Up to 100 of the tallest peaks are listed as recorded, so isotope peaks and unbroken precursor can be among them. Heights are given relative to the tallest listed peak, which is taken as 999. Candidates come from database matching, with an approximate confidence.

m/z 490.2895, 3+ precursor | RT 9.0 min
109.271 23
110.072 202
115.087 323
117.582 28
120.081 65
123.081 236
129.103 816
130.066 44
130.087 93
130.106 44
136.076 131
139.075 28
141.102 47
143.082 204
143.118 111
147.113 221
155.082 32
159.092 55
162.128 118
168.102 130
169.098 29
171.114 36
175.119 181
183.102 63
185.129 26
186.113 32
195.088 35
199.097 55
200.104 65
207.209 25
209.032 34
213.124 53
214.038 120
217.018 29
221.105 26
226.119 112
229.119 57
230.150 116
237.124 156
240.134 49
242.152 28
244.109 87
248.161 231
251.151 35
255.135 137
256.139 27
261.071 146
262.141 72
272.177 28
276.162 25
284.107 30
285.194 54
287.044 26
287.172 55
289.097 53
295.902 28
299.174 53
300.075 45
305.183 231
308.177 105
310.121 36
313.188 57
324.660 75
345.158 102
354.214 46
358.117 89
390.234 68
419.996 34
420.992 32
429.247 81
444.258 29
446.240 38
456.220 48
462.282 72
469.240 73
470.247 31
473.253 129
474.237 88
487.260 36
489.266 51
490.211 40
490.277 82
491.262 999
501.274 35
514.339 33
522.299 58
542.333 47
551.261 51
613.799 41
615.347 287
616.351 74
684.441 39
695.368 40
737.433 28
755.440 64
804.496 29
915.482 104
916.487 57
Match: AAGIIKGSGVPQKDK, probability 99%
Precursor error: +3.9 ppm
Bond coverage: 10 of 14
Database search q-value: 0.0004
From protein: Large ribosomal subunit protein uL11 (rplK, A0A0K2G9T3)
Location: 82-96
Observed mass: 1467.847 Da
Order taken from the database: G7-G9, P11-Q12
Fragment ions: 115.087 -> a2; 129.103 -> y1-H2O; 130.087 -> y1-NH3; 130.106 -> y1-H2O M+1; 143.082 -> b2; 147.113 -> y1; 200.104 -> b3; 242.152 -> internal AGI; 262.141 -> y2; 285.194 -> a4; 299.174 -> y5-H2O^2; 308.177 -> y5^2; 313.188 -> b4; 354.214 -> internal PQK; 390.234 -> y3; 469.240 -> internal PQKD; 470.247 -> internal PQKD M+1; 501.274 -> y4-NH3; 522.299 -> y10^2; 615.347 -> y5; 616.351 -> y5 M+1; 737.433 -> b9-H2O; 755.440 -> b9; 915.482 -> y9; 916.487 -> y9 M+1

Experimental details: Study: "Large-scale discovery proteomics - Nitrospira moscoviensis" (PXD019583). The sample derives from Nitrospira moscoviensis. Conditions of this sample: strain: M-1; genome: NZ_CP011801.1; material: cells; medium: NOB mineral salts medium with nitrite; setting: membrane bioreactor, steady state; extract: membrane protein fraction (DDM solubilised). Peptides were produced with trypsin as the protease. Mass spectrometer used: Q Exactive.